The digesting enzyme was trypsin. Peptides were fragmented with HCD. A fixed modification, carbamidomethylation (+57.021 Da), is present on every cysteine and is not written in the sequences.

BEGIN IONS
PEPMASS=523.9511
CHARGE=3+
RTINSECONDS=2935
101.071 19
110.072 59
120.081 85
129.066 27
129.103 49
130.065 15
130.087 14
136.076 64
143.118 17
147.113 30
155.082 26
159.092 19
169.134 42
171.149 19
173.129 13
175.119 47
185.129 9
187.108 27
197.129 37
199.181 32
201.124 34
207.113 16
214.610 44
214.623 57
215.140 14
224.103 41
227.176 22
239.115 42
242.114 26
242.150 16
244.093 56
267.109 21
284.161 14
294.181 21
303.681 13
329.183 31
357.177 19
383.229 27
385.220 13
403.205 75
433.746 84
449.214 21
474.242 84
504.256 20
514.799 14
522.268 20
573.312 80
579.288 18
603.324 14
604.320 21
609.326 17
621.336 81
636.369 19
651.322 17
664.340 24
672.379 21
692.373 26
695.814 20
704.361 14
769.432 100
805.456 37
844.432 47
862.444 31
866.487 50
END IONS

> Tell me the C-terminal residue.
R = arginine.

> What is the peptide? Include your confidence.
GADILAYPPVVAGGNR
Match probability: 0.99
Not ruled out: n/a

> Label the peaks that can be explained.
769.432 y8; 474.242 y5; 433.746 y9++; 573.312 y6; 403.205 y4; 136.076 immonium Y; 244.093 b3; 866.487 y9; 175.119 y1; 329.183 a4; 129.066 b2; 672.379 y7; 294.181 internal-PPV; 357.177 b4; 101.071 a2; 704.361 b7; 385.220 y8++

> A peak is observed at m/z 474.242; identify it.
Peak at m/z 474.242, assigned y5: the last 5 residues (AGGNR), charge 1+.

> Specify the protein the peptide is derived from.
Xaa-Pro aminopeptidase 3 (XPNPEP3, Q9NQH7, Homo sapiens), residues 294 to 309.

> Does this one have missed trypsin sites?
No site was missed.

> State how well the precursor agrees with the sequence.
The calculated value is m/z 523.9510, and the resulting error is +0.2 ppm.